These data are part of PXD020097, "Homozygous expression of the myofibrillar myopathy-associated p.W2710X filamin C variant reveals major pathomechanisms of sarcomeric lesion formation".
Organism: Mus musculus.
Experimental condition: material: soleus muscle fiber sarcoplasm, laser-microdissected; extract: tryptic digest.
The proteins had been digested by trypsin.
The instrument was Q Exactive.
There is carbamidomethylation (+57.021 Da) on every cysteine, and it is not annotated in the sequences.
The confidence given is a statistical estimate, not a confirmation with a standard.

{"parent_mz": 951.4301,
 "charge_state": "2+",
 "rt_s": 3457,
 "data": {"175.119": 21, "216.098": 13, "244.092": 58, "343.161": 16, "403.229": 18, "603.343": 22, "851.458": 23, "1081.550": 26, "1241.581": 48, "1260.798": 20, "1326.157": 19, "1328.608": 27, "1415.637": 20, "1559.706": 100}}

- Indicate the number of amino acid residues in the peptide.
  Its length is 17 residues.

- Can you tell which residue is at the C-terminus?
  It is arginine (R).

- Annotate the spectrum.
  175.119 (y1) | 216.098 (a2) | 244.092 (b2) | 343.161 (b3) | 403.229 (y3) | 603.343 (y5) | 851.458 (y7) | 1081.550 (y9) | 1241.581 (y10) | 1328.608 (y11) | 1415.637 (y12) | 1559.706 (y14)

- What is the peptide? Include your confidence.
  NEVGSSSCETTFTVLDR, 0.99

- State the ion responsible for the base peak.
  Ion: y14. m/z: 1559.706. Corresponds to the last 14 residues (GSSSCETTFTVLDR), charge 1+.

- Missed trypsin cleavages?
  None present.